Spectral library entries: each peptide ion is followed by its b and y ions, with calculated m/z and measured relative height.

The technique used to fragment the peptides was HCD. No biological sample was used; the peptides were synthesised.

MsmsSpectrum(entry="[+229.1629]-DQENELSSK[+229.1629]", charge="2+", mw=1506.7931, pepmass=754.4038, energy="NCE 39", productMz=[345.197,376.276,463.308,473.256,550.340,602.298,663.424,716.341,792.466,845.384,906.509,958.468,1035.552,1045.500,1132.532,1163.611], RelativeIntensity=[100.0,45.0,49.0,40.0,75.0,47.0,50.0,40.0,20.0,75.0,32.0,41.0,15.0,21.0,6.0,20.0], annotation=["b1","y1","y2","b2","y3","b3","y4","b4","y5","b5","y6","b6","y7","b7","b8","y8"])

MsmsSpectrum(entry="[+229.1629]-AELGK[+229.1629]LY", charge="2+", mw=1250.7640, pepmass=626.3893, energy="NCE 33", productMz=[295.165,301.207,430.250,479.310,535.852,543.334,600.355,652.423,709.445,822.529,951.571], RelativeIntensity=[2.0,38.0,54.0,60.0,100.0,24.0,9.0,8.0,28.0,24.0,22.0], annotation=["y2","b1","b2","b5 2+","b6 2+","b3","b4","y3","y4","y5","y6"])

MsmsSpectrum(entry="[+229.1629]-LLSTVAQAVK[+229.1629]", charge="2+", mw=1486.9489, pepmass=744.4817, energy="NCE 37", productMz=[343.254,376.276,456.338,475.344,543.370,546.381,644.418,674.440,743.486,745.477,814.524,844.545,942.582,945.593,1013.619,1032.625,1112.688,1145.709], RelativeIntensity=[83.0,100.0,48.0,33.0,30.0,36.0,39.0,27.0,38.0,51.0,32.0,19.0,29.0,18.0,30.0,37.0,21.0,32.0], annotation=["b1","y1","b2","y2","b3","y3","b4","y4","b5","y5","b6","y6","b7","y7","b8","y8","b9","y9"])

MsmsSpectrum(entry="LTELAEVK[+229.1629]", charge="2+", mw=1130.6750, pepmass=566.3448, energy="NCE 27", productMz=[215.139,344.182,376.276,394.758,457.266,459.279,475.344,509.803,528.303,604.387,657.345,675.424,756.414,788.508,917.551], RelativeIntensity=[24.0,44.0,83.0,2.0,15.0,7.0,66.0,3.0,8.0,98.0,7.0,100.0,15.0,27.0,13.0], annotation=["b2","b3","y1","y5 2+","b4","y6 2+","y2","y7 2+","b5","y3","b6","y4","b7","y5","y6"])

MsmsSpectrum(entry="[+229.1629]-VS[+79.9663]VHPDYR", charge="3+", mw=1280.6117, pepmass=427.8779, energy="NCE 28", productMz=[175.119,275.635,329.239,338.182,344.164,366.686,393.698,453.209,472.726,496.237,550.262,595.305,687.321,732.364], RelativeIntensity=[5.0,60.0,3.0,100.0,11.0,11.0,4.0,11.0,11.0,4.0,81.0,1.0,1.0,2.0], annotation=["y1","y4 2+","b1","y2","y5 2+","b4 2+","y6 2+","y3","b6 2+","b2","y4","b3","y5","b4"])

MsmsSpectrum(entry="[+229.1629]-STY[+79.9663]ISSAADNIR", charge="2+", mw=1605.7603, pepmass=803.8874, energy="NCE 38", productMz=[175.119,288.203,317.202,402.246,418.250,517.273,588.310,659.347,661.280,746.379,774.364,833.411,861.396,946.495,948.428,1019.465,1090.502,1189.525,1205.529,1290.573,1319.572,1432.656], RelativeIntensity=[51.0,14.0,28.0,100.0,15.0,9.0,9.0,8.0,16.0,25.0,18.0,20.0,6.0,9.0,3.0,5.0,5.0,4.0,14.0,6.0,5.0,7.0], annotation=["y1","y2","b1","y3","b2","y4","y5","y6","b3","y7","b4","y8","b5","y9","b6","b7","b8","y10","b9","y11","b10","b11"])

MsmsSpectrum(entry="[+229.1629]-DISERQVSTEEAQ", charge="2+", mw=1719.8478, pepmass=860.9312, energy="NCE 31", productMz=[147.076,218.114,345.197,347.156,458.281,476.199,479.761,529.296,545.313,572.812,577.246,623.335,664.278,674.356,687.857,752.378,763.347,787.897,830.457,891.405,958.516,1047.506,1057.584,1144.616,1176.549,1245.664,1263.581,1374.706,1376.665,1503.749,1574.786], RelativeIntensity=[39.0,26.0,46.0,4.0,14.0,2.0,7.0,11.0,7.0,7.0,2.0,7.0,3.0,18.0,39.0,100.0,1.0,68.0,7.0,1.0,2.0,6.0,5.0,2.0,2.0,1.0,6.0,4.0,9.0,4.0,3.0], annotation=["y1","y2","b1","y3","b2","y4","b6 2+","b7 2+","b3","b8 2+","y5","b9 2+","y6","b4","b10 2+","b11 2+","y7","b12 2+","b5","y8","b6","y9","b7","b8","y10","b9","y11","b10","y12","b11","b12"])

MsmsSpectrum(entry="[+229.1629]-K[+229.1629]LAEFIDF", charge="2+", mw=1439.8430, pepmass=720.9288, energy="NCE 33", productMz=[166.086,281.113,394.197,450.800,524.334,580.876,587.428,638.389,700.512,771.549,900.592,1047.660,1160.744], RelativeIntensity=[3.0,8.0,1.0,55.0,83.0,49.0,5.0,100.0,3.0,3.0,7.0,6.0,2.0], annotation=["y1","y2","y3","b4 2+","b5 2+","b6 2+","b1","b7 2+","b2","b3","b4","b5","b6"])

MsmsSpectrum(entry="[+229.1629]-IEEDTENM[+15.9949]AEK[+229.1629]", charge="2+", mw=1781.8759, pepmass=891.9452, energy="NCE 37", productMz=[343.254,376.276,472.297,505.318,576.355,601.339,716.366,723.391,817.414,837.434,946.457,966.476,1060.500,1067.524,1182.551,1207.535,1278.572,1311.594,1407.615,1440.636], RelativeIntensity=[55.0,82.0,53.0,33.0,41.0,31.0,100.0,3.0,37.0,9.0,40.0,2.0,35.0,7.0,2.0,3.0,2.0,2.0,5.0,3.0], annotation=["b1","y1","b2","y2","y3","b3","b4","y4","b5","y5","b6","y6","b7","y7","y8","b8","b9","y9","b10","y10"])

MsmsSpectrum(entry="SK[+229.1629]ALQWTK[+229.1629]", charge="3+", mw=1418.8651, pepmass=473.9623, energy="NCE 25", productMz=[239.165,258.671,315.213,332.205,376.276,379.242,396.234,445.297,452.776,472.282,477.323,516.334,522.806,629.418,663.403,757.477,791.461], RelativeIntensity=[5.0,4.0,9.0,10.0,49.0,14.0,6.0,26.0,3.0,10.0,74.0,97.0,5.0,50.0,100.0,37.0,33.0], annotation=["y2 2+","b3 2+","b4 2+","y3 2+","y1","b5 2+","y4 2+","b2","y5 2+","b6 2+","y2","b3","b7 2+","b4","y3","b5","y4"])

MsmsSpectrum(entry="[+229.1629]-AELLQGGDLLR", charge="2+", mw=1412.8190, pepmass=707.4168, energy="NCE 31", productMz=[175.119,288.203,301.207,401.287,430.250,516.314,543.334,630.357,656.418,758.416,784.477,841.498,871.500,898.520,984.584,1013.547,1113.626,1126.631,1239.715], RelativeIntensity=[52.0,6.0,23.0,100.0,38.0,3.0,32.0,19.0,36.0,19.0,27.0,7.0,23.0,5.0,29.0,91.0,21.0,27.0,22.0], annotation=["y1","y2","b1","y3","b2","y4","b3","y6","b4","y7","b5","b6","y8","b7","y9","b8","y10","b9","b10"])

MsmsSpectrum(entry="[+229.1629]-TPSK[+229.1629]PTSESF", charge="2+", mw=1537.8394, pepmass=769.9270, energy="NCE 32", productMz=[166.086,253.118,331.218,485.310,515.303,535.834,579.350,604.822,643.871,667.293,687.387,872.561,1024.551,1111.583,1208.636], RelativeIntensity=[1.0,4.0,60.0,2.0,3.0,11.0,11.0,8.0,51.0,13.0,31.0,11.0,6.0,5.0,100.0], annotation=["y1","y2","b1","b5 2+","b3","b6 2+","b7 2+","y9 2+","b8 2+","y6","b9 2+","b4","y7","y8","y9"])